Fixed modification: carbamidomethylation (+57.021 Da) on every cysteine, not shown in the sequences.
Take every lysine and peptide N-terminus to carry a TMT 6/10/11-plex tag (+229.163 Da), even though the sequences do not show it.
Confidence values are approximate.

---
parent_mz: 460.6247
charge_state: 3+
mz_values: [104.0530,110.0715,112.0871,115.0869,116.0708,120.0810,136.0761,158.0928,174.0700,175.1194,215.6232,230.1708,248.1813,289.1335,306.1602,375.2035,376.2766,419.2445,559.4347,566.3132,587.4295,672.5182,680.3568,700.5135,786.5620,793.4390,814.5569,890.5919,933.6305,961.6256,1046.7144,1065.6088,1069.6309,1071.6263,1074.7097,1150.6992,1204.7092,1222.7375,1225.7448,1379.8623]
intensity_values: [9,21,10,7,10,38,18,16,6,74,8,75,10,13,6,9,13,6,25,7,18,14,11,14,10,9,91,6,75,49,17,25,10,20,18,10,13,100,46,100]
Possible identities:
1. KINFLMR | 0.99
Formula: C58[13C]8H112N14[15N]2O13S
Calculated monoisotopic mass: 1378.8525 Da
Mass error: -0.1 ppm
Share of listed intensity explained: 69%
Bonds covered: 6 of 6
Species: Homo sapiens
Precursor neutral mass: 1378.852 Da
Order not fixed by the main ion series: none
Labelled peaks: 175.12: y1 +R, 306.16: y2 +M, 419.24: y3 +L, 566.31: y4 +F, 680.36: y5 +N, 793.44: y6 +I, 587.43: b1 +K, 700.51: b2 +I, 814.56: b3 +N, 961.63: b4 +F, 1074.71: b5 +L, 158.09: y1-NH3, 289.13: y2-NH3, 559.43: a1, 672.52: a2, 786.56: a3, 933.63: a4, 1046.71: a5, 1379.86: precursor, 375.20: int(INF), 104.05: immonium M, 112.09: immonium R-NH3, 120.08: immonium F, 230.17: whole tag

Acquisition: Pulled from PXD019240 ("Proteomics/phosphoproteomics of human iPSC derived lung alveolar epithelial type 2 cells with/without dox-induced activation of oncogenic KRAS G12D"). The sample was obtained from Homo sapiens. Conditions of this sample: strain: iPSC line with NKX2-1 GFP and SFTPC tdTomato reporters; material: iPSC-derived alveolar epithelial type 2 cells; genotype: doxycycline-inducible KRAS G12D in AAVS1; extract: whole proteome; tmt mix: doxycycline vs vehicle. Proteins were proteolysed with trypsin. For these measurements the instrument was Q Exactive HF-X. Processing: isotope clusters collapsed and converted to charge 1; other peaks left as measured.